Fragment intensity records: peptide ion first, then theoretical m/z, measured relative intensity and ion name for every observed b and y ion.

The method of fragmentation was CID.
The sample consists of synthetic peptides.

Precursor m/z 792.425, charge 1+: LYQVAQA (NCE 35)
277.155 1 b2
289.151 1 y3
388.219 5 y4
405.213 20 b3
504.282 29 b4
516.278 8 y5
575.319 71 b5
703.377 100 b6

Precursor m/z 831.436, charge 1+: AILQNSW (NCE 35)
292.129 1 y2
298.213 5 b3
406.172 7 y3
426.271 20 b4
534.231 25 y4
540.314 30 b5
627.346 100 b6
647.315 70 y5
760.399 3 y6

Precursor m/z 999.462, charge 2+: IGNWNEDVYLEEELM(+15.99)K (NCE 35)
294.148 2 y2
407.232 8 y3
471.235 6 b4
536.275 12 y4
585.278 4 b5
642.805 1 y10 2+
665.317 23 y5
707.326 1 y11 2+
714.321 7 b6
794.360 44 y6
829.348 13 b7
857.387 9 y13 2+
907.444 50 y7
914.409 11 y14 2+
928.416 23 b8
942.920 5 y15 2+
1070.507 100 y8
1091.479 14 b9
1169.576 28 y9
1204.563 12 b10
1284.603 41 y10
1333.606 11 b11
1413.645 22 y11
1462.649 6 b12
1527.688 27 y12
1591.691 6 b13
1704.775 3 b14
1713.768 5 y13
1851.811 3 b15

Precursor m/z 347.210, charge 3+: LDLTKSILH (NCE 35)
156.077 14 y1
229.118 25 b2
235.142 4 y4 2+
269.161 7 y2
286.176 4 b5 2+
299.190 3 y5 2+
329.692 5 b6 2+
382.245 5 y3
406.255 83 y7 2+
443.250 3 b4
463.769 100 y8 2+
469.277 10 y4
571.345 1 b5
597.372 2 y5
771.461 1 b7

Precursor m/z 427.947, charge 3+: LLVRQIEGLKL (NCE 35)
227.175 10 b2
260.197 1 y2
362.247 3 b6 2+
478.798 6 y8 2+
528.332 100 y9 2+
559.345 6 y5
575.869 2 b10 2+
584.874 13 y10 2+
610.404 2 b5

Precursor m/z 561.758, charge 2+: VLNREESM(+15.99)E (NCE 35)
213.160 24 b2
295.096 27 y2
327.203 3 b3
382.128 68 y3
414.714 9 b7 2+
483.304 35 b4
488.232 97 b8 2+
511.170 8 y4
512.224 18 y8 2+
612.346 14 b5
640.213 6 y5
741.389 100 b6
796.314 9 y6
828.421 50 b7
910.357 77 y7
975.456 38 b8
1023.441 3 y8

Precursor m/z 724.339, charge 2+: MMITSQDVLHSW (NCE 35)
205.097 1 y1
263.088 33 b2
292.129 15 y2
376.172 24 b3
429.188 34 y3
477.220 19 b4
486.233 2 y8 2+
536.757 2 y9 2+
542.272 27 y4
564.252 7 b5
578.778 11 b10 2+
593.299 40 y10 2+
622.294 24 b11 2+
641.341 21 y5
658.819 11 y11 2+
692.311 17 b6
756.367 31 y6
807.338 14 b7
884.426 24 y7
906.406 14 b8
971.458 57 y8
1019.490 18 b9
1072.506 100 y9
1156.549 26 b10
1185.590 52 y10
1243.581 13 b11
1316.630 4 y11

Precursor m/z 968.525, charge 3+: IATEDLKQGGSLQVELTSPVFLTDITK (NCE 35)
286.176 1 b3
345.705 1 y6 2+
361.245 4 y3
386.216 1 b7 2+
415.219 2 b4
419.239 1 y7 2+
450.245 2 b8 2+
468.774 1 y8 2+
476.271 6 y4
517.300 6 y9 2+
530.246 11 b5
550.783 2 b11 2+
560.816 7 y10 2+
577.319 8 y5
607.325 3 b12 2+
611.340 3 y11 2+
643.330 12 b6
667.882 2 y12 2+
671.354 12 b13 2+
690.403 10 y6
720.888 23 b14 2+
732.403 3 y13 2+
771.425 14 b7
781.937 6 y14 2+
785.410 26 b15 2+
837.472 27 y7
841.952 18 b16 2+
845.967 7 y15 2+
892.475 48 b17 2+
899.483 6 b8
902.509 11 y16 2+
936.540 46 y8
946.025 8 y17 2+
956.505 19 b9
974.536 3 y18 2+
984.518 1 b19 2+
1003.046 3 y19 2+
1013.526 8 b10
1033.593 100 y9
1100.558 8 b11
1107.586 7 b21 2+
1120.625 88 y10
1131.123 6 y21 2+
1164.128 7 b22 2+
1187.665 7 y22 2+
1213.642 11 b12
1214.652 13 b23 2+
1221.672 55 y11
1272.166 6 b24 2+
1309.700 5 y24 2+
1328.708 9 b25 2+
1334.757 18 y12
1341.701 6 b13
1360.224 6 y25 2+
1379.231 3 b26 2+
1395.742 2 y26 2+
1440.769 5 b14
1463.799 15 y13
1562.868 7 y14
1569.812 4 b15
1682.896 2 b16
1783.944 1 b17
1870.976 2 b18

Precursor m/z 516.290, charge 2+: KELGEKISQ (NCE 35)
147.076 5 y1
234.108 36 y2
258.145 12 b2
343.198 1 b6 2+
347.193 6 y3
371.229 17 b3
387.721 2 y7 2+
399.740 2 b7 2+
428.250 19 b4
443.256 26 b8 2+
452.243 8 y8 2+
475.287 24 y4
557.293 19 b5
604.330 6 y5
661.352 52 y6
685.388 18 b6
774.436 100 y7
798.472 39 b7
885.504 60 b8
903.478 90 y8

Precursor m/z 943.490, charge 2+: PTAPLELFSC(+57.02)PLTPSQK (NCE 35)
275.171 1 y2
362.203 5 y3
459.256 100 y4
480.282 5 b5
560.304 21 y5
582.790 2 y10 2+
609.324 14 b6
673.388 3 y6
722.408 22 b7
760.395 1 y13 2+
770.441 73 y7
808.921 34 y14 2+
844.440 19 y15 2+
869.477 22 b8
894.964 3 y16 2+
930.471 36 y8
956.509 8 b9
1017.503 72 y9
1116.539 23 b10
1164.572 80 y10
1213.592 2 b11
1277.656 44 y11
1326.676 14 b12
1406.698 16 y12
1427.724 56 b13
1519.782 3 y13
1524.777 1 b14
1611.809 1 b15
1616.835 33 y14
1687.872 2 y15
1739.867 2 b16

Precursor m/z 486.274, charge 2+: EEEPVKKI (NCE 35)
244.184 4 y4 2+
259.092 23 b2
260.197 36 y2
292.710 26 y5 2+
356.679 6 b6 2+
357.231 23 y6 2+
388.292 29 y3
420.727 100 b7 2+
421.753 54 y7 2+
487.360 3 y4
584.413 84 y5
712.351 13 b6
713.456 57 y6
840.446 25 b7
842.498 9 y7

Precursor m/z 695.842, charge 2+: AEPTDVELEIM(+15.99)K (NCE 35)
407.232 2 y3
536.275 5 y4
595.802 100 y10 2+
613.283 4 b6
649.359 3 y5
742.325 2 b7
778.401 7 y6
855.409 3 b8
877.470 3 y7
984.452 2 b9
992.497 3 y8
1190.597 9 y10
1244.572 2 b11

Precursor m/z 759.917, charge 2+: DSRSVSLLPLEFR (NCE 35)
322.187 9 y2
658.888 2 y11 2+
661.367 5 y5
702.404 100 y12 2+
774.451 2 y6
858.468 5 b8
887.535 2 y7
974.567 4 y8
1068.605 1 b10
1073.635 2 y9
1160.667 4 y10
1197.647 10 b11
1344.716 1 b12

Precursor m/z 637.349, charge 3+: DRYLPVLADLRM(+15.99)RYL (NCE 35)
434.247 100 y6 2+
435.199 12 b3
578.822 65 b10 2+
681.882 12 y11 2+
744.404 6 b6
819.955 18 y13 2+
928.525 12 b8
1043.552 65 b9